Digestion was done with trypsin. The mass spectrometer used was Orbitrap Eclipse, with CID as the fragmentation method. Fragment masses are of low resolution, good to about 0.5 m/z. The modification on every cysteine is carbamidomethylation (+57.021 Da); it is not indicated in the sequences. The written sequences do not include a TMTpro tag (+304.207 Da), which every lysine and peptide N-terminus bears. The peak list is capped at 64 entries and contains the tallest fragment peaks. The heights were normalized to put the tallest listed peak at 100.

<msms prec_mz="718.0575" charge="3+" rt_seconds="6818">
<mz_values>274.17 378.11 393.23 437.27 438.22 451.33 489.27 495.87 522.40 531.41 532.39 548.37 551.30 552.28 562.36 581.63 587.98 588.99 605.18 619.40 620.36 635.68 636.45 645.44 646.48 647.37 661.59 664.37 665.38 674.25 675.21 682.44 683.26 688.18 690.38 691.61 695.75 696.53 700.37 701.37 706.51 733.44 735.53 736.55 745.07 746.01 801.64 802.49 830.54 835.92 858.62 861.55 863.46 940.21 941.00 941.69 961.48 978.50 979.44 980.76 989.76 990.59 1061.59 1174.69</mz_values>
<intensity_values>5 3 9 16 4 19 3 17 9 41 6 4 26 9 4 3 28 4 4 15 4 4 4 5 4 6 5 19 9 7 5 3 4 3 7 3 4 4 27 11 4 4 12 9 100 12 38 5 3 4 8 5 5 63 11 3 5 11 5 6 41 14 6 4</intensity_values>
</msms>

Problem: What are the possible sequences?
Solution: LSDLQEALDQALNYVR, 99%

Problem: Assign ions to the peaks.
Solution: 274.17 [y2 +VR], 437.27 [y3 +Y], 551.30 [y4 +N], 664.37 [y5 +L], 735.53 [y6 +A], 863.46 [y7 +Q], 978.50 [y8 +D], 733.44 [b4], 861.55 [b5 +Q], 495.87 [b6 2+ +E], 1061.59 [b7 +A], 531.41 [b7 2+], 1174.69 [b8 +L], 587.98 [b8 2+], 645.44 [b9 2+ +D], 745.07 [b11 2+ +QA], 801.64 [b12 2+ +L], 858.62 [b13 2+ +N], 940.21 [b14 2+ +Y], 989.76 [b15 2+ +V], 647.37 [y5-NH3], 961.48 [y8-NH3], 700.37 [b10-H2O 2+], 438.22 [y3 13C], 552.28 [y4 13C], 665.38 [y5 13C], 979.44 [y8 13C]